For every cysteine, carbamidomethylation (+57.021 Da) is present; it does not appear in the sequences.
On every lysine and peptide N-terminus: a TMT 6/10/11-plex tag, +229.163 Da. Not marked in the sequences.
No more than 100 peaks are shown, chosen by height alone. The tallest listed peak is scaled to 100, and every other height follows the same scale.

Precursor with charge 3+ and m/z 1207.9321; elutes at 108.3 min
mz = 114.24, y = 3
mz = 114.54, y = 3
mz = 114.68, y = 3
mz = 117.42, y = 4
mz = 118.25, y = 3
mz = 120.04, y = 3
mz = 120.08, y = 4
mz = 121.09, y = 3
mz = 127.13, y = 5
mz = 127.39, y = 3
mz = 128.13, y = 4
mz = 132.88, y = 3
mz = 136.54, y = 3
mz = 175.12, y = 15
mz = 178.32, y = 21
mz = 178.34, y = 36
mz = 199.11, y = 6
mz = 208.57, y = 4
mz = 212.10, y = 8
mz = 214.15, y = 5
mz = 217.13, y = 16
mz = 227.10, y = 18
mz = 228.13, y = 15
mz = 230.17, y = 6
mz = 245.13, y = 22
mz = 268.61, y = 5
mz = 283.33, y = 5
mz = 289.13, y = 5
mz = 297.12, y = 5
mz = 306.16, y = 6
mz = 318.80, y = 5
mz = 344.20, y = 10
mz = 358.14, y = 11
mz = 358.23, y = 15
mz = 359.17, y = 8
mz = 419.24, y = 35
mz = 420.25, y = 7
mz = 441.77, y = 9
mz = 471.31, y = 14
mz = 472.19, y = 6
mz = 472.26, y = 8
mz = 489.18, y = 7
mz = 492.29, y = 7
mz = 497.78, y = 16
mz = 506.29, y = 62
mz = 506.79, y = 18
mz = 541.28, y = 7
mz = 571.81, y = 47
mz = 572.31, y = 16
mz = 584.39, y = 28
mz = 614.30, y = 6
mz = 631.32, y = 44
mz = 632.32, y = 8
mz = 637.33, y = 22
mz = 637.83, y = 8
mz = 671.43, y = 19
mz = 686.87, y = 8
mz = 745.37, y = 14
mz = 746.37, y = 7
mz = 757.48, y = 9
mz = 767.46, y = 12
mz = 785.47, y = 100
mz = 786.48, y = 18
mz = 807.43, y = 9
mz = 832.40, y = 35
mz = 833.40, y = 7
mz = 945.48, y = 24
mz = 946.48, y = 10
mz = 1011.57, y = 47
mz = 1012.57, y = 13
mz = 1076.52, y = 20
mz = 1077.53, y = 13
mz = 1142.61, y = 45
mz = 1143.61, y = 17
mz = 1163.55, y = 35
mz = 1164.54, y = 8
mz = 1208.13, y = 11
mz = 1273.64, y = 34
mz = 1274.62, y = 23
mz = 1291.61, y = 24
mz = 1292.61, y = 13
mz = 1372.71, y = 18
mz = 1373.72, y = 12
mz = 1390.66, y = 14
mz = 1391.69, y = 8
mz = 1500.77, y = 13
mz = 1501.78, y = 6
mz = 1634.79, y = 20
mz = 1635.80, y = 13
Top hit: QLLSNPEMMVQIMENPFVQSMLSNPDLMR (near certain, 99%)
Formula: C153[13C]4H258N39[15N]O47S5; Theoretical neutral mass: 3620.7736 Da; Explained intensity: 67%; Backbone bonds with an ion: 21 of 28; Source protein: Ubiquilin-1 (UBQLN1, Q9UMX0); Location: 178-206; Protein's organism: Homo sapiens; Stretches of unproven order: P6-E7, I12-N15, P16-V18, P25-D26
Peaks accounted for:
b5 785.47
b7 1011.57
b8 1142.61
y5 631.32
y7 832.40
y10 1163.55
y3 419.24
b9 1273.64
b3 584.39
y8 945.48
y11 1291.61
int IM 245.13
y9 1076.52
y14 1634.79
b4 671.43
b5 M+1 786.48
int PE 227.10
b10 1372.71
b8 M+1 1143.61
y1 175.12
b1 358.23
int VQ 228.13
y6 745.37
b2 471.31
b11 1500.77
y14 M+1 1635.80
b7 M+1 1012.57
y11 M+1 1292.61
y9 M+1 1077.53
b5-H2O 767.46
int PEM 358.14
int PFV 344.20
y8 M+1 946.48
a5 757.48
y5 M+1 632.32
int MVQ 359.17
int NP 212.10
int MVQI 472.26
y7 M+1 833.40
y6 M+1 746.37
int PEMM 489.18
y5-NH3 614.30
b11 M+1 1501.78
int PE-CO 199.11
tag ion 230.17
y2 306.16
int NPEM 472.19
y2-NH3 289.13
tag reporter 127.13
F immonium 120.08
tag reporter 128.13

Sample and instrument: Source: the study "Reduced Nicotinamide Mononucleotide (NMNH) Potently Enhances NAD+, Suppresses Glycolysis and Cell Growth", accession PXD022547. Organism: Homo sapiens. Sample details: material: cultured cells. Peptides were produced with trypsin as the protease. Run on Orbitrap Fusion Lumos, fragmented with HCD.